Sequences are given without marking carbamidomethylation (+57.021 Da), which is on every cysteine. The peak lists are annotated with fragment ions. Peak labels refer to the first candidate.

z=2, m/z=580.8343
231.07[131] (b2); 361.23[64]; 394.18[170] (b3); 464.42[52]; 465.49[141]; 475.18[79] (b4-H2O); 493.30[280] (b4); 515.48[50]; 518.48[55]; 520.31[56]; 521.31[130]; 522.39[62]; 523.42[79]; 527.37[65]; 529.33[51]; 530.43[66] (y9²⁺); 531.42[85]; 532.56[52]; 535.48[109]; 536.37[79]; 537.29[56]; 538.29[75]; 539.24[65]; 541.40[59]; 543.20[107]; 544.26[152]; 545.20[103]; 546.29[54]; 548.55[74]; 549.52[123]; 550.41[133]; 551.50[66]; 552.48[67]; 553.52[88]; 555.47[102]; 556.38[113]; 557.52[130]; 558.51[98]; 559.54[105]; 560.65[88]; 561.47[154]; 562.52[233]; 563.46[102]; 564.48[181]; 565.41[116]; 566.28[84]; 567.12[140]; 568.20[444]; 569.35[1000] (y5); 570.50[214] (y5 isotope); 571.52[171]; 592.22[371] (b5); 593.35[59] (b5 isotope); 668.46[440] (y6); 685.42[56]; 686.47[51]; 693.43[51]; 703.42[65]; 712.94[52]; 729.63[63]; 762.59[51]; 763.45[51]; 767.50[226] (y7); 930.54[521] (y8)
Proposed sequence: TEYVVPLLAR (prob. 0.99)
Molecular formula: C54H89N13O15
Precursor error: -5.2 ppm
Explained intensity: 41%
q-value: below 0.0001
Precursor neutral mass: 1159.654 Da

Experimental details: Protease for the digest: trypsin. Mass spectrometer used: LTQ Orbitrap Velos. Fragment tolerance: 0.5 m/z.